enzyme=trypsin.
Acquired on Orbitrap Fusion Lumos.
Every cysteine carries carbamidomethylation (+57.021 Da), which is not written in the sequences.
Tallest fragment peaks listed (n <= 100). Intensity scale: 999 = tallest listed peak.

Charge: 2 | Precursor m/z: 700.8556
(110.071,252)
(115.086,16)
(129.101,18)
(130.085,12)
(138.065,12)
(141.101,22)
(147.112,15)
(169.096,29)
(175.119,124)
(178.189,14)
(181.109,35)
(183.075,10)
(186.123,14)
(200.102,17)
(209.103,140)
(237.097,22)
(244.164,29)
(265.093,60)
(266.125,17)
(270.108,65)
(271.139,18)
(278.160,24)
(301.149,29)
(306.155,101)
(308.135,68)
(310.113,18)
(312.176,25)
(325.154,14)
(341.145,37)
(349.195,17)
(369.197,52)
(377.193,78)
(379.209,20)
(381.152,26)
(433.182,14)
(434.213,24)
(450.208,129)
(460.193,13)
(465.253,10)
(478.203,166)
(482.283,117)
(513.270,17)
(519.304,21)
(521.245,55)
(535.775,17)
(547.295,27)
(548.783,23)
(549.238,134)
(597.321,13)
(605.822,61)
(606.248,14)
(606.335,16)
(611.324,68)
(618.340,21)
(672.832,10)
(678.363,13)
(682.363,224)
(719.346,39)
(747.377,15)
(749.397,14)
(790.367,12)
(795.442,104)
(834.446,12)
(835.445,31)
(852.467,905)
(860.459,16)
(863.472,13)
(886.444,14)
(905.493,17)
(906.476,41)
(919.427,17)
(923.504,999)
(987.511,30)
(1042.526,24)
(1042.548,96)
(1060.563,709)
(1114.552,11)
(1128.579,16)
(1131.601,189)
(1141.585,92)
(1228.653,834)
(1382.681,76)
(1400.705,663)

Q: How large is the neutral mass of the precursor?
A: A neutral mass of 1399.697 Da follows from (m/z − 1.00728) × 2.

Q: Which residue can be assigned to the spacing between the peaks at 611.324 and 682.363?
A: The spacing comes out at 71.039. That corresponds to alanine (A), residue mass 71.037.

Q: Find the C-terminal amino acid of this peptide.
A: Arginine (R)

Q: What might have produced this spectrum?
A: GDPAHAGLAELGHR [0.99]

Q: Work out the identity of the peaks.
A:
* 175.12 = y1
* 312.18 = y2
* 369.20 = y3
* 482.28 = y4
* 611.32 = y5
* 682.36 = y6
* 795.44 = y7
* 852.47 = y8
* 923.50 = y9
* 1060.56 = y10
* 1131.60 = y11
* 1228.65 = y12
* 270.11 = b3
* 341.15 = b4
* 478.20 = b5
* 549.24 = b6
* 719.35 = b8
* 919.43 = b10
* 465.25 = y4-NH3
* 835.45 = y8-NH3
* 905.49 = y9-H2O
* 906.48 = y9-NH3
* 1042.55 = y10-H2O
* 605.82 = y12-H2O^2
* 460.19 = b5-H2O
* 450.21 = a5
* 521.25 = a6
* 1400.71 = precursor
* 141.10 = internal PA-CO
* 169.10 = internal PA
* 181.11 = internal AH-CO
* 209.10 = internal AH
* 266.13 = internal HAG
* 306.16 = internal PAH
* 377.19 = internal PAHA
* 379.21 = internal HAGL
* 434.21 = internal PAHAG
* 547.30 = internal PAHAGL
* 110.07 = imm H

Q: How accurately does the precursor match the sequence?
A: m/z calculated: 700.8551. Resulting error: +0.7 ppm.

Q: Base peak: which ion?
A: What appears at m/z 923.504 is y9, namely the last 9 residues (AGLAELGHR), charge 1+.

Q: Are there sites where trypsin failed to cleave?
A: There are none.

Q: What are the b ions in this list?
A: b3, b4, b5, b6, b8 and b10.